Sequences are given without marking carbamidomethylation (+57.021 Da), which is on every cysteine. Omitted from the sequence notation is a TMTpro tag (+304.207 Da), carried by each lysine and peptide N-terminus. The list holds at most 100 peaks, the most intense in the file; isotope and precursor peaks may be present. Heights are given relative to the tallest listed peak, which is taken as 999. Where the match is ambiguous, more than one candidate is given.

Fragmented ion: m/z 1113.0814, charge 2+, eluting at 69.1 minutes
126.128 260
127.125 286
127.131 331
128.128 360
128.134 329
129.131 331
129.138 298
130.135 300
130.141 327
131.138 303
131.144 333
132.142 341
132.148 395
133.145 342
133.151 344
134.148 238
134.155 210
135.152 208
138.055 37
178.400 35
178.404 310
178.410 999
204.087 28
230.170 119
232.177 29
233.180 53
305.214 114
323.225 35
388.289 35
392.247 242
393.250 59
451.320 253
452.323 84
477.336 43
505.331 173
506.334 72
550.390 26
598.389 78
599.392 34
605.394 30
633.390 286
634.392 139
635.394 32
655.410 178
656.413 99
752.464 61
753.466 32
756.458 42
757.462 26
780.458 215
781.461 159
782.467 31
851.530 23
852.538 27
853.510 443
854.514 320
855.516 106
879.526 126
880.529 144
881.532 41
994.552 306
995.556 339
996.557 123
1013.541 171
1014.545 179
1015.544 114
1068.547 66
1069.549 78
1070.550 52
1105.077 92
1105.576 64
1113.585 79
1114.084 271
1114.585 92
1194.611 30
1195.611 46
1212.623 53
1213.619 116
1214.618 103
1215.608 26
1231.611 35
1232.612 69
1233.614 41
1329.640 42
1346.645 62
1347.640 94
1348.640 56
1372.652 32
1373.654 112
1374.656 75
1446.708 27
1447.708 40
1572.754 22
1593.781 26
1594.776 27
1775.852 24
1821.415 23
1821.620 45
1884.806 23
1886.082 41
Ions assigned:
451.320 y1
598.389 y2
655.410 y3
756.458 y4
853.510 y5
1013.541 y6
1231.611 y7
1346.645 y8
392.247 b1
505.331 b2
633.390 b3
780.458 b4
879.526 b5
994.552 b6
1212.623 b7
1372.652 b8
1194.611 b7-18
477.336 a2
605.394 a3
752.464 a4
851.530 a5
305.214 intact tag
126.128 reporter
127.125 reporter
127.131 reporter
128.128 reporter
128.134 reporter
129.131 reporter
129.138 reporter
130.135 reporter
130.141 reporter
131.138 reporter
131.144 reporter
132.142 reporter
132.148 reporter
133.145 reporter
133.151 reporter
134.148 reporter
134.155 reporter
135.152 reporter
393.250 b1 iso1
452.323 y1 iso1
506.334 b2 iso1
599.392 y2 iso1
634.392 b3 iso1
635.394 b3 iso2
656.413 y3 iso1
753.466 a4 iso1
757.462 y4 iso1
781.461 b4 iso1
782.467 b4 iso2
854.514 y5 iso1
855.516 y5 iso2
995.556 b6 iso1
996.557 b6 iso2
1014.545 y6 iso1
1015.544 y6 iso2
1347.640 y8 iso1
1348.640 y8 iso2
Shortlist:
  SIQFVDW[Dioxidation]CPTGFK - 0.90
Monoisotopic mass: 2224.1484 Da
Mass error: -0.1 ppm
Intensity explained: 74%
Backbone bonds with an ion: 12 of 12
Order taken from the database: none

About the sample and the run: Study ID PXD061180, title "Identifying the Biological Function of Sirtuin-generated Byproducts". Sample organism: Homo sapiens. Conditions of this sample: strain: HCT116; material: cell lysate; extract: soluble fraction after 48-58 °C heat gradient; multiplexed treatments: water control, O-acetyl-ADP-ribose, ADP-ribose, nicotinamide, NAD, AMP (1 mM each). Proteins were digested with trypsin. Instrument = Orbitrap Fusion Lumos; fragmentation = HCD.